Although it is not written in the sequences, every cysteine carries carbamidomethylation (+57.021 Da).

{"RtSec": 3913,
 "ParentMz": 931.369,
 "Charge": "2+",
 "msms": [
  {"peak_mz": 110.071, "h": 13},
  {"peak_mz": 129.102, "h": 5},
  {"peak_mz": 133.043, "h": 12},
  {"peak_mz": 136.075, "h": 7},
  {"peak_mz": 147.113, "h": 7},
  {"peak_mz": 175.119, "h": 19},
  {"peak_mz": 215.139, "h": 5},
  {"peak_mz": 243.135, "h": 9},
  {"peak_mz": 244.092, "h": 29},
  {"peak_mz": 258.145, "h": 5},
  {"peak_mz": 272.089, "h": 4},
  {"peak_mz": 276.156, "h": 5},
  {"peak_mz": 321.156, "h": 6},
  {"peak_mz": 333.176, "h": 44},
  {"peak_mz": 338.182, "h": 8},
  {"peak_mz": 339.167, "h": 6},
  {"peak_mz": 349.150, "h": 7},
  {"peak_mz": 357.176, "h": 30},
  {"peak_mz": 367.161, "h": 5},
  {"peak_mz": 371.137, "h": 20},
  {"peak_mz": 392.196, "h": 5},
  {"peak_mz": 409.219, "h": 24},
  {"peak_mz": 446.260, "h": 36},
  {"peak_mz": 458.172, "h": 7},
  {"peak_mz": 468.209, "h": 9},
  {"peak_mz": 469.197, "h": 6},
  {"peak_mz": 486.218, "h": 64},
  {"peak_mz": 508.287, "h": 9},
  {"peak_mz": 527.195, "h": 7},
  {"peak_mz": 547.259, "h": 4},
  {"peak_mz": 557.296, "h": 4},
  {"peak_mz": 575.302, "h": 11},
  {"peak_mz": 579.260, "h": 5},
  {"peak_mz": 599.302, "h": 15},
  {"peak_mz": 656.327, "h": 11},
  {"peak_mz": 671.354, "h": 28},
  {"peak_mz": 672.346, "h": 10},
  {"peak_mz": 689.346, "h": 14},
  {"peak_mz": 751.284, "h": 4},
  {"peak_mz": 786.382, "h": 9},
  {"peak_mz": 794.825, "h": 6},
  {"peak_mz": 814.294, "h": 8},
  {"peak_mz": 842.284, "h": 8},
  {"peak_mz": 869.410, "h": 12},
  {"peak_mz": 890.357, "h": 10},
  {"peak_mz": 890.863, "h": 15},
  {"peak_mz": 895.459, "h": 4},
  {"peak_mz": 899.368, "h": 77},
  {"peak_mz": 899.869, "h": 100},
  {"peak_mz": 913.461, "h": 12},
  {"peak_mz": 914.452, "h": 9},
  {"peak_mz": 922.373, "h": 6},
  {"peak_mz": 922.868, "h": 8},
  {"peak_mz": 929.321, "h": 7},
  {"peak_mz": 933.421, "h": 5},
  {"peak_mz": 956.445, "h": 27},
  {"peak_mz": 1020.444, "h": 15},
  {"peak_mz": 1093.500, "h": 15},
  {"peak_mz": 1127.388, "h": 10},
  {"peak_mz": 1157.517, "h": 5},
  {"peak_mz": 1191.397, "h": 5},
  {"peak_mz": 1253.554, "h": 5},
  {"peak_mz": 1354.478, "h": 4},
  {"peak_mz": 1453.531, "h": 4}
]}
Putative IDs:
- (-17.03)-QVCSSCHSM(+15.99)DYVAYR [very strong, 99%]
Elemental formula: C76H112N22O27S3
Calculated monoisotopic mass: 1860.7229 Da
Matched intensity: 52%
Bonds covered: 11 of 14
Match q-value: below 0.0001
Neutral mass: 1860.723 Da
Labelled peaks: 899.869: p-CH4SO²⁺ M+1, 899.368: p-CH4SO²⁺, 671.354: y5, 956.445: y8-CH4SO, 409.219: y3, 371.137: b3, 175.119: y1, 1020.444: y8, 110.071: imm(H), 133.043: imm(C(cam)), 1127.388: b10-CH4SO, 508.287: y4, 786.382: y6, 842.284: b7, 922.868: p-NH3²⁺, 814.294: a7, 338.182: y2, 929.321: b8, 136.075: imm(Y), 527.195: b5-H2O, 458.172: b4, 922.373: p-H2O²⁺, 321.156: y2-NH3, 933.421: y7, 1157.517: y9, 579.260: y9²⁺, 1191.397: b10, 392.196: y3-NH3, 547.259: y9-CH4SO²⁺, 1453.531: b12

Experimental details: The biological material was derived from Mus musculus. Sample details: genotype: wild type; material: skeletal muscle; extract: integral membrane fraction (carbonate-extracted); time: adult. The proteins underwent trypsin digestion.